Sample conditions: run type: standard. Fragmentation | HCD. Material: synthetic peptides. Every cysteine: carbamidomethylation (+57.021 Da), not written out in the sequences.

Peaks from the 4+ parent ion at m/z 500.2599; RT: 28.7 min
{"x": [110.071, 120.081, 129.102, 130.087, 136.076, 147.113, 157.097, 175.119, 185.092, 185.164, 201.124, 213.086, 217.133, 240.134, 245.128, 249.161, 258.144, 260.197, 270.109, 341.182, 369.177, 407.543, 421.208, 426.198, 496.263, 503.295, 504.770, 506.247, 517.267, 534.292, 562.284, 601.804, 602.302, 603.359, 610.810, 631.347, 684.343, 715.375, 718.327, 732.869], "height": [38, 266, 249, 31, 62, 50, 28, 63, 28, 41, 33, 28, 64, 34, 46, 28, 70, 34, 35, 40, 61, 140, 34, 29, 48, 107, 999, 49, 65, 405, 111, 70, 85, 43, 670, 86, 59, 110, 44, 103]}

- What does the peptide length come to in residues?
  Its length is 16 residues.

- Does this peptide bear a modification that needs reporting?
  No, there is none to report.

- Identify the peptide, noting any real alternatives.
  KEYIPFPDHRPDQISR, 99%

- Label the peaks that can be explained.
  110.07 Imm-H, 120.08 Imm-F, 136.08 Imm-Y, 175.12 y1, 185.09 internal PD-CO, 201.12 internal IS, 213.09 internal PD, 240.13 b2-H2O, 245.13 y2-NH3, 258.14 b2, 407.54 y10+++, 421.21 b3, 503.30 y4, 504.77 y8++, 506.25 internal PDHR, 517.27 b4-NH3, 534.29 b4, 562.28 y9++, 601.80 y10-H2O++, 602.30 y10-NH3++, 610.81 y10++, 631.35 b5, 684.34 y11++, 715.38 y6, 718.33 internal PDHRPD, 732.87 y12++

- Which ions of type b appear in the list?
  b2, b3, b4 and b5.

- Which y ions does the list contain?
  y1, y4, y6, y8, y9, y10, y11 and y12.

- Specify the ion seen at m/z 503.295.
  m/z 503.295 is y4: the last 4 residues (QISR), charge 1+.

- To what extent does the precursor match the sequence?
  Calculated m/z 500.2603 implies an error of -0.7 ppm.